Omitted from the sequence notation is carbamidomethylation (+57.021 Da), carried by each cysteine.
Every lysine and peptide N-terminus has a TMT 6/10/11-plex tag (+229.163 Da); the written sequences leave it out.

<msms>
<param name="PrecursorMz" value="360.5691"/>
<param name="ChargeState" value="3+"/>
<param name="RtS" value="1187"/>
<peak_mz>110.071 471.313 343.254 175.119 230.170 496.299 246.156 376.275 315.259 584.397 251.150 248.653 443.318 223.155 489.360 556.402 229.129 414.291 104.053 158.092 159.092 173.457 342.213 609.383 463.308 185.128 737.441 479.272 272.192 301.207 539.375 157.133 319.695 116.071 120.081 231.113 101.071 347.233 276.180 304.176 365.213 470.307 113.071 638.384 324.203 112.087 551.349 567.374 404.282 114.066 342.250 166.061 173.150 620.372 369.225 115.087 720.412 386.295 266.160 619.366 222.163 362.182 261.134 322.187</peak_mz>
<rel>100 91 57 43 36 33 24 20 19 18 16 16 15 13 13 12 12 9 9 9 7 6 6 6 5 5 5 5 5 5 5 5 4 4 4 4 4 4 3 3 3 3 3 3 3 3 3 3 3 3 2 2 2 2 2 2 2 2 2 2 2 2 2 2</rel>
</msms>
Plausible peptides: {"LQIHLAR": "very likely"}
Modifications: only the fixed ones; Formula: C46[13C]4H87N14[15N]O11; Theoretical neutral mass: 1078.6814 Da; Error: +3.8 ppm; Matched intensity: 78%; Bonds covered: 5 of 6
Fragment matches:
101.071  Q immonium
110.071  H immonium
112.087  R-17 immonium
157.133  int LA-28
158.092  y1-17
175.119  y1
185.128  int LA
223.155  int IH-28
229.129  y2-17
230.170  whole tag
246.156  y2
248.653  y4^2
251.150  int IH
315.259  a1
322.187  int HLA
342.213  y3-17
343.254  b1
369.225  y6^2
443.318  a2
471.313  b2
479.272  y4-17
496.299  y4
556.402  a3
567.374  b3-17
584.397  b3
609.383  y5
720.412  y6-17
737.441  y6

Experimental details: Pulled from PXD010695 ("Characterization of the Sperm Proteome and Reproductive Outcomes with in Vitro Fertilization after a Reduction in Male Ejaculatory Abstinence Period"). The specimen is from Homo sapiens. The sample: material: sperm from semen; clinical group: normal. Digestion of the proteins employed trypsin. Instrument: Orbitrap Fusion, HCD.